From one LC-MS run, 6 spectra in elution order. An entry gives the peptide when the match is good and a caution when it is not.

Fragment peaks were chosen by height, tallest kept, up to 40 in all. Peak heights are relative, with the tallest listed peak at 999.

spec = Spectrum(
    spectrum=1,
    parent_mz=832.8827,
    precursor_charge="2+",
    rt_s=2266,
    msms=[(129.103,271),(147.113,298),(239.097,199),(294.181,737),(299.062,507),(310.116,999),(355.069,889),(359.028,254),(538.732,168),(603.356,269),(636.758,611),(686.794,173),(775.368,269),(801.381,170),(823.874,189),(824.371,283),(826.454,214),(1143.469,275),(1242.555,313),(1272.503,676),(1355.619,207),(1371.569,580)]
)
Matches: {"DGHIEQAGTPDEVFK with a sodium ion in place of a proton (+21.982 Da); the site is not settled": "90%"}
Fragment ions:
129.103: y1-H2O
147.113: y1
294.181: y2
310.116: b3
636.758: b12²⁺
775.368: y14²⁺
823.874: precursor-H2O²⁺
824.371: precursor-NH3²⁺
1143.469: b11
1242.555: y11
1272.503: b12
1355.619: y12
1371.569: b13

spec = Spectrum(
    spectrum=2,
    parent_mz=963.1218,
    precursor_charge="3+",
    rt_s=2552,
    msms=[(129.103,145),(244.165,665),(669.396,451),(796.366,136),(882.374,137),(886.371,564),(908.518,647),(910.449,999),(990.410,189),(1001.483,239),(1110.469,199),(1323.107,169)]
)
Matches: {"KAEC(cam)GPGADPVALSTDGDSEPAAPSVAAPK + a sodium ion in place of a proton (+21.982 Da) (site open)": "40%", "anything else": "60%"}
Fragment ions:
129.103: y1-H2O
244.165: y2
669.396: y7
796.366: b16²⁺
882.374: b18²⁺
886.371: b9
908.518: y10
990.410: b20²⁺
1001.483: y21²⁺

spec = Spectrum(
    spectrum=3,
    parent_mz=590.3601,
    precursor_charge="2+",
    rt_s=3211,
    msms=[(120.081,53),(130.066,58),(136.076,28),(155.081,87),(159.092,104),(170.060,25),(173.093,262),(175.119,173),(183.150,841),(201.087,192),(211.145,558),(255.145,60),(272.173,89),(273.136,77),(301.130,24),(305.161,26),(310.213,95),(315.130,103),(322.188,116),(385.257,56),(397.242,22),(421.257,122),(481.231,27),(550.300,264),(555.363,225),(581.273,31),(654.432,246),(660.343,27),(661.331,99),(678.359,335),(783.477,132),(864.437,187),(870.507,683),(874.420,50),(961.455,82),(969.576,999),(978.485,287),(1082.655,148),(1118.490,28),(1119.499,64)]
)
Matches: {"PIVSEVGILPR": "99%"}
Fragment ions:
175.119: y1
183.150: a2
211.145: b2
255.145: y2-NH3
272.173: y2
310.213: b3
385.257: y3
397.242: b4
555.363: y5
654.432: y6
783.477: y7
870.507: y8
969.576: y9
1082.655: y10

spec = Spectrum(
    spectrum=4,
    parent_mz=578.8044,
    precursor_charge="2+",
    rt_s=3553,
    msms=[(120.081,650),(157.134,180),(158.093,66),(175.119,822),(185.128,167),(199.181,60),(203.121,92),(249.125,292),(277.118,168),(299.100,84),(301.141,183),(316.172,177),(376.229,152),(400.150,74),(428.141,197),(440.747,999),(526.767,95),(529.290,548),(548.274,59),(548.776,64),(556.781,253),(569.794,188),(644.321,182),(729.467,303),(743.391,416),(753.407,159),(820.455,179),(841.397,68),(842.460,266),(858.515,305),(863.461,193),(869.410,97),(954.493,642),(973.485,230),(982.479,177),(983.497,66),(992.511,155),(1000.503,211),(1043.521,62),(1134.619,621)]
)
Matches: {"FEEGLLASLR, carrying a sodium ion in place of a proton (+21.982 Da) at an undetermined site": "30%", "anything else": "70%"}
Fragment ions:
120.081: F immonium
158.093: y1-NH3
175.119: y1
299.100: b2
400.150: a3
428.141: b3
569.794: precursor-H2O²⁺
729.467: y7
858.515: y8
869.410: b8
954.493: a9
982.479: b9
992.511: y9-NH3

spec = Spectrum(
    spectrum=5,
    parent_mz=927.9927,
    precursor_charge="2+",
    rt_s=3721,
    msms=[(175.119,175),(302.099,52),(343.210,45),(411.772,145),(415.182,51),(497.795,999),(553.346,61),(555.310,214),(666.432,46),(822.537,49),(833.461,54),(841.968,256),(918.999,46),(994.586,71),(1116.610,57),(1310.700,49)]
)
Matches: {"GDELLFAN(deam)GDRLPLPAR": "90%"}
Fragment ions:
175.119: y1
302.099: b3
343.210: y3
415.182: b4
497.795: y9²⁺
553.346: y5
555.310: y10²⁺
666.432: y6
822.537: y7
833.461: y15-NH3²⁺
841.968: y15²⁺
994.586: y9
1310.700: y12-NH3

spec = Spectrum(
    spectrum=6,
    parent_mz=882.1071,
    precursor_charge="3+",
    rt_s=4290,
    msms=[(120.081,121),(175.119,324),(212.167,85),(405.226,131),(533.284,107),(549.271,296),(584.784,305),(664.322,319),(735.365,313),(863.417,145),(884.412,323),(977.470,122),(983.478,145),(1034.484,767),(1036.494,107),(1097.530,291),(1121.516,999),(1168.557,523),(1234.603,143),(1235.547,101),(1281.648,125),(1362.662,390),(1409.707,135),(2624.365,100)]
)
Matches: {"LIHEEDFVNALGALSGNQAMQMVR at M+1": "99%"}
Fragment ions:
120.081: F immonium
175.119: y1
405.226: y3
533.284: y4
549.271: b9²⁺
584.784: b10²⁺
664.322: y5
735.365: y6
863.417: y7
884.412: b7
977.470: y8
983.478: b8
1034.484: y9
1097.530: b9
1121.516: y10
1168.557: b10
1234.603: y11
1281.648: b11
1362.662: y13
1409.707: b13

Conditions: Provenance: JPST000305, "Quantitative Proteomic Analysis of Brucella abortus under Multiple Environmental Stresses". Source species: Brucella abortus. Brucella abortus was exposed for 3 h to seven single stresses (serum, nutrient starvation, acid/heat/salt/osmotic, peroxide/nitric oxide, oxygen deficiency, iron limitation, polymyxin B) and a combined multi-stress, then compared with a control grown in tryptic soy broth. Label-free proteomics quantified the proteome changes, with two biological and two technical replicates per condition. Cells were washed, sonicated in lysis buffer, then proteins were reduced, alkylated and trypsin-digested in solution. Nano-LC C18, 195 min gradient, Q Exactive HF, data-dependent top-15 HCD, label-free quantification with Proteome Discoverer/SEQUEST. Sample details: strain: 104-M; material: cells. Protease for the digest: trypsin.